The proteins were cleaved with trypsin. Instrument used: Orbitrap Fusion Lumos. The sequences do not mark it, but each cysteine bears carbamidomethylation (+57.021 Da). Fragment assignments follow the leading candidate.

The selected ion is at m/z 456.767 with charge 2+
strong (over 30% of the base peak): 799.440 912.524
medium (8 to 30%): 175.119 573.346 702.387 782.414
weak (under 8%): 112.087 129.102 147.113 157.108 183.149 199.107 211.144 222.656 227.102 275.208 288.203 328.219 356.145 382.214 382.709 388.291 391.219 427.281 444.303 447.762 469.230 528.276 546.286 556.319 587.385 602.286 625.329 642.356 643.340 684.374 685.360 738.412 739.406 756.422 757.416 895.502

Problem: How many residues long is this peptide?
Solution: Residues: 7.

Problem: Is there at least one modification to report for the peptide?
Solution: No, nothing to report.

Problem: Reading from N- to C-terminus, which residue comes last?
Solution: Residue: arginine (R).

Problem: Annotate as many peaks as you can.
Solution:
112.087: R-NH3 immonium
157.108: y1-H2O
175.119: y1
183.149: a2
199.107: PE-CO internal
211.144: b2
227.102: PE internal
356.145: PEE internal
391.219: y6-H2O++
427.281: y3-NH3
444.303: y3
447.762: p-H2O++
469.230: b4
528.276: EEIR internal
556.319: y4-NH3
573.346: y4
625.329: PEEIR internal
684.374: y5-H2O
685.360: y5-NH3
702.387: y5
738.412: b6
782.414: y6-NH3
799.440: y6
912.524: p

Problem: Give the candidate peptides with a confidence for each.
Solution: LPEEIRR
Probability: 85%
Other possibilities: LPEELRR 10%

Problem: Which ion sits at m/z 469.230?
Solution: The peak at m/z 469.230 is the ion b4, which here means the first 4 residues (LPEE), charge 1+.

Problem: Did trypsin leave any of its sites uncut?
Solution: The peptide has 1, after R6.